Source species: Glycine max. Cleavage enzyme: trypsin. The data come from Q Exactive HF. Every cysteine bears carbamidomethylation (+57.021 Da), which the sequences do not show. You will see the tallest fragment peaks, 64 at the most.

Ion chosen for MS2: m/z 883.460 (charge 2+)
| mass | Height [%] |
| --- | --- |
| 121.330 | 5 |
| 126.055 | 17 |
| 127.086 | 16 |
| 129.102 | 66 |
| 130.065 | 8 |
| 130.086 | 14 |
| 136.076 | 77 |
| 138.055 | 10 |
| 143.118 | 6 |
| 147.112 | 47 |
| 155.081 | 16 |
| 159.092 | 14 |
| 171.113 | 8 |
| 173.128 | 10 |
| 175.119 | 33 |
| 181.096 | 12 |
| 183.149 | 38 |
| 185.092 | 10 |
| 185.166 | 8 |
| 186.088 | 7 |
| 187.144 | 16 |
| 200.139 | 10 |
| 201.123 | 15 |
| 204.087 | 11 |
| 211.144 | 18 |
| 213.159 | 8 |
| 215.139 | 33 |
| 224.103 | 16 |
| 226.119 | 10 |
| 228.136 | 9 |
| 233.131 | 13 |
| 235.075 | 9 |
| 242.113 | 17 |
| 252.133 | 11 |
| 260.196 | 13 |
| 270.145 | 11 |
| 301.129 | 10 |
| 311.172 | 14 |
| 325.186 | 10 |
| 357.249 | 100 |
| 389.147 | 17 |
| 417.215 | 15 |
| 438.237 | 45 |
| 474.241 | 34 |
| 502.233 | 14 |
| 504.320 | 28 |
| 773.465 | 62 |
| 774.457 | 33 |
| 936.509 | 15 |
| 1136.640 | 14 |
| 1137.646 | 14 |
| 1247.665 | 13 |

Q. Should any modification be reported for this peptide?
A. Yes. On the peptide: oxidation on M4.

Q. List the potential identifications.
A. GPSM(ox)IQSLYPTAFPLK
Probability correct: 99%
Runners-up: none in contention

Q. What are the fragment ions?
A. 127.09 = a2 | 129.10 = y1-H2O | 130.09 = y1-NH3 | 136.08 = Y immonium | 147.11 = y1 | 155.08 = b2 | 173.13 = int SL-CO | 183.15 = int PL-CO | 185.09 = int PS | 201.12 = int SL | 211.14 = int PL | 224.10 = b3-H2O | 235.08 = int SM(ox) | 242.11 = b3 | 252.13 = int PTA-H2O | 260.20 = y2 | 270.15 = int PTA | 357.25 = y3 | 389.15 = b4 | 417.22 = int PTAF | 438.24 = b5-CH4SO | 474.24 = a5 | 502.23 = b5 | 504.32 = y4 | 773.47 = y7 | 936.51 = y8 | 1136.64 = y10 | 1137.65 = y10 isotope | 1247.67 = y11-NH3

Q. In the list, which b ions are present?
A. b2, b3, b4 and b5.